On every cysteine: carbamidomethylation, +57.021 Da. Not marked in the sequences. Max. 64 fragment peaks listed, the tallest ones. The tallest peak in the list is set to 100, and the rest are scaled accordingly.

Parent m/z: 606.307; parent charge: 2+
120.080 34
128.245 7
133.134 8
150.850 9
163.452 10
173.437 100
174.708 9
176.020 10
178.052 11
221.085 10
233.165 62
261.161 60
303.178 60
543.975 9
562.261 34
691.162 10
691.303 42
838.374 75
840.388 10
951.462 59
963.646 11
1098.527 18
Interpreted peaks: Imm-F = 120.080; a2 = 233.165; b2 = 261.161; y2 = 303.178; y5 = 562.261; y6 = 691.303; y7 = 838.374; y8 = 951.462; y9 = 1098.527
Putative peptide: LFLFESGDQR
Confidence: 99%
Formula: C55H82N14O17
Theoretical neutral mass: 1210.5982 Da
Bonds covered: 6 of 9
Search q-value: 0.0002
Source protein: Cilia- and flagella-associated protein 57 (Cfap57, Q9D180)
Organism: Mus musculus
Precursor neutral mass: 1210.599 Da
Order taken from the database: S6-D8, Q9-R10

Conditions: Species sampled: Mus musculus. Conditions of this sample: material: testis lysate; treatment: SLX/SLXL1 antibody immunoprecipitation. The peptides result from digestion with trypsin. Note that fragmentation was by HCD.